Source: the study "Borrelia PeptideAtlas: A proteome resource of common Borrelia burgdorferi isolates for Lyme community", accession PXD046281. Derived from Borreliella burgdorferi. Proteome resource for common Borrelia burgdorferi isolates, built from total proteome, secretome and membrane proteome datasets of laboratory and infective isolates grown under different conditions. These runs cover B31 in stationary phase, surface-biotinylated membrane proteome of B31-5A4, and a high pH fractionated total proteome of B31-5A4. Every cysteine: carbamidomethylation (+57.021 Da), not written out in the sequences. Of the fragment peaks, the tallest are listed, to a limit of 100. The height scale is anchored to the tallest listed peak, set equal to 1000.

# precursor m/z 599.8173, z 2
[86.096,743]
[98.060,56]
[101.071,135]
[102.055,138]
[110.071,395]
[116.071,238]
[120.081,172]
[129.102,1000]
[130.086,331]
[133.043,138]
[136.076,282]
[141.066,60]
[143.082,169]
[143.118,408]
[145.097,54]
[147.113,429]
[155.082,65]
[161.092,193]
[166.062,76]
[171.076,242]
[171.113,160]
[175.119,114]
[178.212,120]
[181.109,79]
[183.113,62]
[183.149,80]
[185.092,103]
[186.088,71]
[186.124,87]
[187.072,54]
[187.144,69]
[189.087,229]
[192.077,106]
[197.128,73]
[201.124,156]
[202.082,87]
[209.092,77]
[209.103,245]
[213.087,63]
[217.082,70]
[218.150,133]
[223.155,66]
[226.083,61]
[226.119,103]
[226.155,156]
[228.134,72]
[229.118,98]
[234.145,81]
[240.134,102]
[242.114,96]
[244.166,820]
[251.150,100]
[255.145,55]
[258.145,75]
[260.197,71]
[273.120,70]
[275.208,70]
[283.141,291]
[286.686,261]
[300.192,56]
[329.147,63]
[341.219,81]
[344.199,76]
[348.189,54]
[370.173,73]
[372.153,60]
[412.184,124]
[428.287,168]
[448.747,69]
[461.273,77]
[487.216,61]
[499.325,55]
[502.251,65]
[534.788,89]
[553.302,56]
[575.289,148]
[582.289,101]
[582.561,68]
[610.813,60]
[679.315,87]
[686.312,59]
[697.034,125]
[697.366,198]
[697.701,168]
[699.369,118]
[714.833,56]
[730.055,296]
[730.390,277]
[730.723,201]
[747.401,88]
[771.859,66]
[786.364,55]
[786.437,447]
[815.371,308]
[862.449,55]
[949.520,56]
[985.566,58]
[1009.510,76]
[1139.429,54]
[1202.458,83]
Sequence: unknown
Observed mass: 1197.620 Da